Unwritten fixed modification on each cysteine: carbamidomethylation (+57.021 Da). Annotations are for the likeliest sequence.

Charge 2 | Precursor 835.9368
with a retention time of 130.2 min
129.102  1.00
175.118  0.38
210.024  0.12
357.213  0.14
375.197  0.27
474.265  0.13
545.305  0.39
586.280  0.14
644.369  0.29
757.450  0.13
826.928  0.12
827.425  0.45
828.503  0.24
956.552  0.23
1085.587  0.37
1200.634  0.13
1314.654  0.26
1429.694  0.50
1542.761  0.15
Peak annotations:
175.118 → y1
357.213 → b3
375.197 → y3
474.265 → y4
545.305 → y5
586.280 → b5
644.369 → y6
757.450 → y7
826.928 → precursor-H2O²⁺
827.425 → precursor-NH3²⁺
828.503 → y8
956.552 → y9
1085.587 → y10
1200.634 → y11
1314.654 → y12
1429.694 → y13
1542.761 → y14
Candidates:
1. KLDNDEQALVAVAER (0.99)
PTMs: none | Calculated mass: 1669.8635 Da | Bond coverage: 13 of 14 | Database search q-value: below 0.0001 | Protein match: Uncharacterized protein (PP_0695, Q88Q03) | Location: 157-171 | Protein's organism: Pseudomonas putida | Precursor neutral mass: 1669.859 Da | Order not shown by the fragments: A13-E14

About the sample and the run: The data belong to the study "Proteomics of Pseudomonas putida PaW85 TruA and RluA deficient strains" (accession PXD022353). The specimen is from Pseudomonas putida KT2440. Recorded for this sample: strain: PaW85 (KT2440 isogenic); material: whole cells; genotype: rluA deletion; medium: M9 glucose + casamino acids; time: mid-log phase. The sample was digested using trypsin. The mass spectrometer was LTQ Orbitrap XL.